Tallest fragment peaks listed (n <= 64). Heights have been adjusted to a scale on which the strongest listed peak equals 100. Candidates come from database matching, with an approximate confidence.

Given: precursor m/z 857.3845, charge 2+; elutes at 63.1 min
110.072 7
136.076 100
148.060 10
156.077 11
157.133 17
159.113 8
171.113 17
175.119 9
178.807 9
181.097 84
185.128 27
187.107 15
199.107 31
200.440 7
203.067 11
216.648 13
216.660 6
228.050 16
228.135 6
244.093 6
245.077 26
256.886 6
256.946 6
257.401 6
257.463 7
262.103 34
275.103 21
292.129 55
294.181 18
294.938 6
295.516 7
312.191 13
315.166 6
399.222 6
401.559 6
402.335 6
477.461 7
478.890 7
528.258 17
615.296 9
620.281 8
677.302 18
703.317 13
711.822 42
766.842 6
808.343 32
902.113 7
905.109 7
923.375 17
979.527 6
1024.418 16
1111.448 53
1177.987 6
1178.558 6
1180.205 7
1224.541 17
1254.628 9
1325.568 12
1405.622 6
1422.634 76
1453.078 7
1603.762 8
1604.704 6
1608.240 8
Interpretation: YQPTLSTDMGGMQER
Confidence: almost certain, 99%
Mods: none
Formula: C70H112N20O26S2
Precursor error: +2.7 ppm
Explained intensity: 60%
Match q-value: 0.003
Protein: ATP synthase subunit beta (A0A0F7ST58)
Residues: 341-355
Measured neutral mass: 1712.754 Da
Peptide ends: one end was not made by the enzyme
Order taken from the database: Y1-Q2, P3-T4, G11-E14
Matched peaks:
136.076	Imm-Y
171.113	internal PT-CO
175.119	y1
181.097	internal PT-H2O
199.107	internal PT
275.103	b2-NH3
292.129	b2
294.181	internal PTL-H2O
312.191	internal PTL
399.222	internal PTLS
615.296	internal PTLSTD
620.281	y5
677.302	y6
711.822	y13 2+
766.842	y14-H2O 2+
808.343	y7
923.375	y8
1024.418	y9
1111.448	y10
1224.541	y11
1422.634	y13

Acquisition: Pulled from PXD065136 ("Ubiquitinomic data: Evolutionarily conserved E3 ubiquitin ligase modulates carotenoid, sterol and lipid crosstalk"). The specimen is from Phaffia rhodozyma. Sample conditions: strain: CBS 6938; genotype: wild type; material: cells; time: 12 h culture; extract: K-ε-GG ubiquitin remnant peptide enrichment. The digesting enzyme was trypsin. Mass spectrometer: Q Exactive HF-X. Fragmentation method: HCD.